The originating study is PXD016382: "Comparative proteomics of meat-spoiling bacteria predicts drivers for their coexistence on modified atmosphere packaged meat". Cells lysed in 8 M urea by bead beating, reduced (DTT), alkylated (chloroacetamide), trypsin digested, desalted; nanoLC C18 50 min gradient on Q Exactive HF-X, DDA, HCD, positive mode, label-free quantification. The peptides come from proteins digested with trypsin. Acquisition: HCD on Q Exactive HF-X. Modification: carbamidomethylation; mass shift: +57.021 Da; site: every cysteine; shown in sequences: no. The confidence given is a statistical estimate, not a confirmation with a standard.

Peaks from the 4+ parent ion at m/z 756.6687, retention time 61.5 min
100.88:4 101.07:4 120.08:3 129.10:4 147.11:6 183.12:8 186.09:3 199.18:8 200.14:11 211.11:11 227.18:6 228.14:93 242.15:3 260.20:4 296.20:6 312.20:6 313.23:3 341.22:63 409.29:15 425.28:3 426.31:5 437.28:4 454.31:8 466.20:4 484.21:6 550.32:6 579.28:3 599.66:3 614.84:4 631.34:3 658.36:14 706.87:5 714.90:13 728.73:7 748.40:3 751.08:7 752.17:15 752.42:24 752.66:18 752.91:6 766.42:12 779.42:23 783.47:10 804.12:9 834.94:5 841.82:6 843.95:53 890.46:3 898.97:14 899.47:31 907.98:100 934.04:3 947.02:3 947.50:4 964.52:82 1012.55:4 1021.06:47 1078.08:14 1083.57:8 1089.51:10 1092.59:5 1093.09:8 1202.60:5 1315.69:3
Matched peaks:
147.11 y1
783.47 y14(2+)
1092.59 y19(2+)
728.73 y19(3+)
766.42 y20(3+)
804.12 y21(3+)
841.82 y22(3+)
186.09 b2
834.94 b15(2+)
129.10 y1-H2O
484.21 b5-NH3
101.07 a1
752.17 prec-H2O(4+)
752.42 prec-NH3(4+)
752.66 prec-NH3(4+)+i
752.91 prec-NH3(4+)+2i
1093.09 y19(2+)+i
Shortlist:
* QGVDTLILGCTHYPLLRPIIQNVMGSK | 90%
Formula: C134H223N37O38S2
Precursor error: +11.9 ppm
Cleavages seen: 8 of 26
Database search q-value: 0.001
Protein: Glutamate racemase (racE, A0AAW9K1Q4)
Protein positions: 175-201
Species: Carnobacterium maltaromaticum